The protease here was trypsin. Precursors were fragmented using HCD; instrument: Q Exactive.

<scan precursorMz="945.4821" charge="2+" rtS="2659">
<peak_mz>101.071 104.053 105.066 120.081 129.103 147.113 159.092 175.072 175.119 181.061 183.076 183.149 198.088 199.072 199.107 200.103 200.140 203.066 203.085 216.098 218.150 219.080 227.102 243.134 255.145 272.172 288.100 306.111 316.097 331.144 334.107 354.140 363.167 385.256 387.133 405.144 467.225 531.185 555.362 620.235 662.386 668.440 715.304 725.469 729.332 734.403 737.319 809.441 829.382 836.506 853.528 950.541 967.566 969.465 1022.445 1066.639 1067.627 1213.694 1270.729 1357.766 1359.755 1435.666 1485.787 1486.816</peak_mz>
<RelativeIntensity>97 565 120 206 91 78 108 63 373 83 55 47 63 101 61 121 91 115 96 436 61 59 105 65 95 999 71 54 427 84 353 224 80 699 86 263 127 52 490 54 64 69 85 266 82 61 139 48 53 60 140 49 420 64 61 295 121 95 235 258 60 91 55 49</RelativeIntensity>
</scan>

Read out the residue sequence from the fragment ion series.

Neutral precursor mass: 1888.950 Da, from m/z 945.4821 at charge 2+.

y series, read from the C-terminus, beginning at water plus a proton (19.018):
y1 175.119: +156.101 = R
y2 272.172: +97.053 = P
y3 385.256: +113.084 = L/I
y5 555.362: +170.106 = perhaps A + V, or G + L/I (order unknown)
y6 668.440: +113.078 = L/I
y7 725.469: +57.029 = G
y8 853.528: +128.059 = Q
y9 967.566: +114.038 = N
y10 1066.639: +99.073 = V
y12 1270.729: +204.090 = perhaps F + G (order unknown)
y13 1357.766: +87.037 = S
Taking the last y ion from MH+ leaves 532.19 = a gap of unknown composition

Start at 1.007 (a proton) and follow the b series from the N-terminus:
b2 203.066: +202.059 = perhaps A + M, or D + S (order unknown)
b3 334.107: +131.041 = M
b4 405.144: +71.037 = A
b6 620.235: +215.091 = perhaps N + T, or Q + S (order unknown)

Between the cleavages of b 405.144 and y 1357.766, by the precursor mass: 128.05 = Q

The steps fix [202.059 Da]MAQS[204.090 Da]VNQGL[170.106 Da]LPR, where a mass stands for residues that they leave open. L = Leu or Ile.

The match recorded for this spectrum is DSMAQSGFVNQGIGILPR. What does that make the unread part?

- DS: calculated 202.059, observed 202.059
- GF: calculated 204.090, observed 204.090
- GI: calculated 170.106, observed 170.106
Total: 1888.947 Da calculated, 1888.950 Da from the precursor.

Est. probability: 0.99
Ions assigned: 272.172 (y2); 385.256 (y3); 104.053 (immonium M); 555.362 (y5); 216.098 (internal-QS); 316.097 (b3-H2O); 967.566 (y9); 175.119 (y1); 334.107 (b3); 1066.639 (y10); 725.469 (y7); 405.144 (b4); 1357.766 (y13); 1270.729 (y12); 120.081 (immonium F); 853.528 (y8); 200.103 (internal-AQ); 203.066 (b2); 101.071 (immonium Q); 203.085 (internal-MA); 255.145 (y2-NH3); 387.133 (b4-H2O); 331.144 (internal-MAQ); 668.440 (y6); 175.072 (a2); 198.088 (internal-QS-H2O); 734.403 (y14-H2O++); 836.506 (y8-NH3); 219.080 (internal-SM); 620.235 (b6); 306.111 (a3); 950.541 (y9-NH3)